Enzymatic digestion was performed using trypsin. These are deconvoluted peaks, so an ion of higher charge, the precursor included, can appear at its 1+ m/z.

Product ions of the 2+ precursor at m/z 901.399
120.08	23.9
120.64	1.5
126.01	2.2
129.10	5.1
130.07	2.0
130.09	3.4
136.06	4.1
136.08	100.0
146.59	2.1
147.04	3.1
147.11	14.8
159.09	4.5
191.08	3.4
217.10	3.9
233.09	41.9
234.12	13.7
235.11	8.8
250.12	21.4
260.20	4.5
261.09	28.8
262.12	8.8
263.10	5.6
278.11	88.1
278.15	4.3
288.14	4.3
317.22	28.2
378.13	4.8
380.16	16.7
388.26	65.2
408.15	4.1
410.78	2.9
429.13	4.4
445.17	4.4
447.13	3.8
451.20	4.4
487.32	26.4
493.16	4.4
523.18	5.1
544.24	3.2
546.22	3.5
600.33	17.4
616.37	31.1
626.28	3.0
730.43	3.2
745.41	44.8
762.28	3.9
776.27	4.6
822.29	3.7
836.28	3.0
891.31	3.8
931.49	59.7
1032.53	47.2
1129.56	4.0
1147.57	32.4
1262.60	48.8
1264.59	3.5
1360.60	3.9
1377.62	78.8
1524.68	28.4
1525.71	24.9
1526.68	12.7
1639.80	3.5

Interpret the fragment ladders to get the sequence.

The precursor at m/z 901.399 with charge 2+ has a neutral mass of 1800.783 Da.

For the y series, read from the C-terminus and start from water plus a proton (19.018):
y1 147.11: +128.09 = K
y2 260.20: +113.09 = L/I
y3 317.22: +57.02 = G
y4 388.26: +71.04 = A
y5 487.32: +99.06 = V
y6 616.37: +129.05 = E
y7 745.41: +129.04 = E
y8 931.49: +186.08 = W
y9 1032.53: +101.04 = T
y10 1147.57: +115.04 = D
y11 1262.60: +115.03 = D
y12 1377.62: +115.02 = D
y13 1524.68: +147.06 = F
Spacing between the final y ion and MH+: 277.11 = maybe N + Y; order not shown

These singly charged ions give only part of the sequence: [277.11 Da]FDDDTWEEVAGLK. L = Leu or Ile.

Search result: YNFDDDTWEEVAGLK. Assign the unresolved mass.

277.11 = YN (calculated 277.106)
The peptide's calculated mass is 1800.784 Da.

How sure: 0.99
What each peak is: 136.08 = imm. Y, 278.11 = b2, 1377.62 = y12, 388.26 = y4, 931.49 = y8, 1262.60 = y11, 1032.53 = y9, 745.41 = y7, 1147.57 = y10, 616.37 = y6, 261.09 = b2-NH3, 1524.68 = y13, 317.22 = y3, 487.32 = y5, 120.08 = imm. F, 250.12 = a2, 147.11 = y1, 234.12 = int NF-CO, 262.12 = int NF, 235.11 = int FD-CO, 263.10 = int FD, 129.10 = y1-H2O, 523.18 = b4-NH3, 378.13 = int FDD, 260.20 = y2, 159.09 = imm. W, 445.17 = int WEE, 493.16 = int FDDD, 288.14 = int TW, 408.15 = b3-NH3, 1129.56 = y10-H2O, 1360.60 = y12-NH3, 447.13 = int DDDT, 546.22 = int TWEE, 130.09 = y1-NH3, 544.24 = int WEEV